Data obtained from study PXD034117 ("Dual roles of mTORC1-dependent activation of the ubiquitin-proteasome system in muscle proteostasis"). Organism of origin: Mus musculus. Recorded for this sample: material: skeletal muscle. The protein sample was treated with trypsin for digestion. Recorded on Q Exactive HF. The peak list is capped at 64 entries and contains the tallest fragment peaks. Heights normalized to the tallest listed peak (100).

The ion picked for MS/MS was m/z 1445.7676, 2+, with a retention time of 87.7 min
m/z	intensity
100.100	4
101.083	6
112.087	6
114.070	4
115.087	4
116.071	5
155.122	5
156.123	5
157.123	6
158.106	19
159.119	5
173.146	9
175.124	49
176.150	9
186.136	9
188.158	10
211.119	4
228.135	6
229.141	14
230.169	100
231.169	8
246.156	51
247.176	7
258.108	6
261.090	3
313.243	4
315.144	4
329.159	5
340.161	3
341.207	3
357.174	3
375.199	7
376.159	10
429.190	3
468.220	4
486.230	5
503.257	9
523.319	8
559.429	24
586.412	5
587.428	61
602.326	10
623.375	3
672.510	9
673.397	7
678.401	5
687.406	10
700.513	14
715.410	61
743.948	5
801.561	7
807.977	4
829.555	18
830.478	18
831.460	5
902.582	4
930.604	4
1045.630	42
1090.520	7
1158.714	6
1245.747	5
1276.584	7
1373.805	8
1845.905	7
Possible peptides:
* [+229.1629]-K[+229.1629]LETDISQIQGEMEDIVQEAR, high, 99%
Mods: a TMT 6/10/11-plex tag on the N-terminus and a TMT 6/10/11-plex tag on K1
Intensity explained: 62%
Backbone bonds with an ion: 15 of 20
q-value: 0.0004
Neutral mass: 2889.521 Da
Order not fixed by the main ion series: I9-Q10, G11-E12, M13-D15, A20-R21
Peak labels:
100.100	4	n/a
101.083	6	n/a
112.087	6	immonium R-NH3
114.070	4	n/a
115.087	4	n/a
116.071	5	n/a
155.122	5	n/a
156.123	5	n/a
157.123	6	n/a
158.106	19	n/a
159.119	5	n/a
173.146	9	n/a
175.124	49	n/a
176.150	9	n/a
186.136	9	n/a
188.158	10	n/a
211.119	4	n/a
228.135	6	int. VQ
229.141	14	n/a
230.169	100	tag ion
231.169	8	n/a
246.156	51	y2
247.176	7	n/a
258.108	6	int. QE
261.090	3	int. EM
313.243	4	n/a
315.144	4	n/a
329.159	5	n/a
340.161	3	n/a
341.207	3	n/a
357.174	3	n/a
375.199	7	y3
376.159	10	n/a
429.190	3	n/a
468.220	4	n/a
486.230	5	y4-NH3
503.257	9	y4
523.319	8	n/a
559.429	24	a1
586.412	5	n/a
587.428	61	b1
602.326	10	y5
623.375	3	n/a
672.510	9	n/a
673.397	7	n/a
678.401	5	n/a
687.406	10	n/a
700.513	14	b2
715.410	61	y6
743.948	5	n/a
801.561	7	a3
807.977	4	b10^2
829.555	18	b3
830.478	18	n/a
831.460	5	n/a
902.582	4	n/a
930.604	4	b4
1045.630	42	b5
1090.520	7	y9
1158.714	6	b6
1245.747	5	b7
1276.584	7	y11
1373.805	8	b8
1845.905	7	y16